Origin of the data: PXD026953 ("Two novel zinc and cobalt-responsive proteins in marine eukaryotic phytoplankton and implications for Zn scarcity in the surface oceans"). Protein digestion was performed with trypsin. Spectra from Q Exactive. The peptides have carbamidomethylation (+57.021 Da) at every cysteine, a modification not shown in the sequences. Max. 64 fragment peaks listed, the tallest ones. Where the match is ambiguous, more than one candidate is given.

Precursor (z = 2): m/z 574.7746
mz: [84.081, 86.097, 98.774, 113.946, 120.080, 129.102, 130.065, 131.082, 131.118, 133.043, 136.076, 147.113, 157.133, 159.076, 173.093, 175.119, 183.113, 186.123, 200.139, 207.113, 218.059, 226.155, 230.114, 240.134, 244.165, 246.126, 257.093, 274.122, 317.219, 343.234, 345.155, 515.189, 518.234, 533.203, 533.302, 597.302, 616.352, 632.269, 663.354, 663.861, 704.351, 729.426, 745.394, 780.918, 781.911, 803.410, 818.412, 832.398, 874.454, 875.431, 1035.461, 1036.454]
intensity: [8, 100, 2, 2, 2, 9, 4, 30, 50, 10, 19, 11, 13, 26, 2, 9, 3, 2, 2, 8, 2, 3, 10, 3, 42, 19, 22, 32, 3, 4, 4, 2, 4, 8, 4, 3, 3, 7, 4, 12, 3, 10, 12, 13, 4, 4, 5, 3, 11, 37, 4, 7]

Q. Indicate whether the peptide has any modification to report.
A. Nope.

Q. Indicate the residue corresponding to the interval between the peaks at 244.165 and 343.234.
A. That is a gap of 99.069, so it matches valine (V) (residue mass 99.068).

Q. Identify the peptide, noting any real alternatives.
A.
  LCGSDLCVPK - 0.99

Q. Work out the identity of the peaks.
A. {"86.097": "immonium L/I", "244.165": "y2", "875.431": "y8", "274.122": "b2", "246.126": "a2", "147.113": "y1", "133.043": "immonium C(cam)", "129.102": "y1-H2O", "84.081": "immonium K-NH3", "533.203": "b5", "818.412": "y7", "518.234": "y9²⁺", "1035.461": "y9", "343.234": "y3", "226.155": "y2-H2O", "616.352": "y5", "218.059": "int CG", "515.189": "b5-H2O"}